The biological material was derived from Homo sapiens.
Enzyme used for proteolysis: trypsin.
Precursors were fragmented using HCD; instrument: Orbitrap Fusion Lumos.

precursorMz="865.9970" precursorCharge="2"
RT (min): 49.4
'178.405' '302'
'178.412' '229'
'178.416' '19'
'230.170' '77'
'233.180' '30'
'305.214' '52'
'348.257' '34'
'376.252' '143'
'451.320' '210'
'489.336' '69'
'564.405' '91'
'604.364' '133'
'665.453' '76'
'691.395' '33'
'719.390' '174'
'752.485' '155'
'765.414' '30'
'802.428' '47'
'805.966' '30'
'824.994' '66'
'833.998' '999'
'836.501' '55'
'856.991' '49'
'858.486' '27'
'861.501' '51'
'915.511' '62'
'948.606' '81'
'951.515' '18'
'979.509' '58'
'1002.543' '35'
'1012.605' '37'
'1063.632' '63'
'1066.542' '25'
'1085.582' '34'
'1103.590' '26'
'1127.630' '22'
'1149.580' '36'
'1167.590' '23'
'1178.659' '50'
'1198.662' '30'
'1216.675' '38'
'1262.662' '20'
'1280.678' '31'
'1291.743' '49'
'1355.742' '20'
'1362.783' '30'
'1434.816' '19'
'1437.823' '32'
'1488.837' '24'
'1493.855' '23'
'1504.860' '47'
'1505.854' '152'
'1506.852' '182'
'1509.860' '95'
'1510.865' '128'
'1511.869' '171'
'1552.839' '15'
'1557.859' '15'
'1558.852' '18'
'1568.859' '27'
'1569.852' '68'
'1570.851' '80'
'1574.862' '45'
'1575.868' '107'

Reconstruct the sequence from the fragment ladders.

Neutral precursor mass: 1729.979 Da, from m/z 865.9970 at charge 2+.

The y ions, taken from the C-terminus, build up from water plus a proton (19.018):
y1 451.320: +432.302 = K(+304.21)
y2 564.405: +113.085 = L/I
y3 665.453: +101.048 = T
y4 752.485: +87.032 = S
y6 1012.605: +260.120 = a gap that fits L/I + M(+15.99), or P + Y (order open)
y7 1127.630: +115.025 = D
y9 1355.742: +228.112 = a gap that fits D + L/I, or E + V, or M + P (order open)
From the final y ion to the full peptide (MH+): 375.24 = A with the terminal +304.21

We read the b series from the N-terminus, starting from a proton (1.007):
b1 376.252: +375.245 = A with the terminal +304.21
b2 489.336: +113.084 = L/I
b3 604.364: +115.028 = D
b4 719.390: +115.026 = D
b6 979.509: +260.119 = a gap that fits L/I + M(+15.99), or P + Y (order open)
b7 1066.542: +87.033 = S
b8 1167.590: +101.048 = T
b9 1280.678: +113.088 = L/I
Last b -> MH+ - H2O (whole peptide): 432.30 = K(+304.21)

Together the steps give [TMTpro]-ALDD<gap 260.119>STLK[TMTpro], with each open stretch written as its mass. L = Leu or Ile.

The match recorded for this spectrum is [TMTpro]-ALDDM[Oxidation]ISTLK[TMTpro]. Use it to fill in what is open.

260.119 Da is M[Oxidation]I, whose residues add up to 260.119.
Calculated mass 1729.978 Da; observed 1729.979 Da.

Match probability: 0.99
Assignments:
305.214 → intact tag
348.257 → a1
376.252 → b1
451.320 → y1
489.336 → b2
564.405 → y2
604.364 → b3
665.453 → y3
691.395 → a4
719.390 → b4
752.485 → y4
802.428 → b5-CH4SO
833.998 → prec-CH4SO++
856.991 → prec-H2O++
915.511 → b6-CH4SO
948.606 → y6-CH4SO
951.515 → a6
979.509 → b6
1002.543 → b7-CH4SO
1012.605 → y6
1063.632 → y7-CH4SO
1066.542 → b7
1103.590 → b8-CH4SO
1127.630 → y7
1149.580 → b8-H2O
1167.590 → b8
1178.659 → y8-CH4SO
1216.675 → b9-CH4SO
1262.662 → b9-H2O
1280.678 → b9
1291.743 → y9-CH4SO
1355.742 → y9